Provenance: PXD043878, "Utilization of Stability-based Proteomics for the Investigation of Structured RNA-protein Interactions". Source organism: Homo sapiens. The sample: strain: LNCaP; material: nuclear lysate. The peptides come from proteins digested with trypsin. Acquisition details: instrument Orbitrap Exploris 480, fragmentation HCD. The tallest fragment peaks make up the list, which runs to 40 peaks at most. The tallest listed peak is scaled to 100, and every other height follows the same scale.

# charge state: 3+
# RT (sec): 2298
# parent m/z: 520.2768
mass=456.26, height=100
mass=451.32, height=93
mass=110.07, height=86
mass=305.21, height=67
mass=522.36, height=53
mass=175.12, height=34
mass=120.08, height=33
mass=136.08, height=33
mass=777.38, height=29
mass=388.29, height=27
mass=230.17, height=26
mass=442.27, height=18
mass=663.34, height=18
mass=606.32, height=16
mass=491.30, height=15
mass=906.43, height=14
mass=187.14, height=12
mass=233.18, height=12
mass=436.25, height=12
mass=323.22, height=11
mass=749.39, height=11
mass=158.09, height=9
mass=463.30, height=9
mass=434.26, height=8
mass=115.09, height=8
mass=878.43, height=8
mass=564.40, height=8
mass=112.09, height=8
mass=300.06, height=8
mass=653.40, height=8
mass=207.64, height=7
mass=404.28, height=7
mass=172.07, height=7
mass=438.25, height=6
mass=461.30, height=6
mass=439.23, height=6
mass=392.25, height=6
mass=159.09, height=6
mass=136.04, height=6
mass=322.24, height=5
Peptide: (+304.21)-WDGNEMAK(+304.21)
Certainty: very high
Modifications: a TMTpro tag on the N-terminus and a TMTpro tag on K8
Elemental formula: C56[13C]14H109N13[15N]4O20S
Precursor mass error: -1.3 ppm
Bond coverage: 7 of 7
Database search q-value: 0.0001
Organism: Homo sapiens
Measured neutral mass: 1557.809 Da
Peak identities:
- 159.09: imm. W
- 305.21: cleaved tag
- 451.32: y1
- 463.30: a1
- 491.30: b1
- 522.36: y2
- 606.32: b2
- 653.40: y3
- 663.34: b3
- 749.39: a4
- 777.38: b4
- 878.43: a5
- 906.43: b5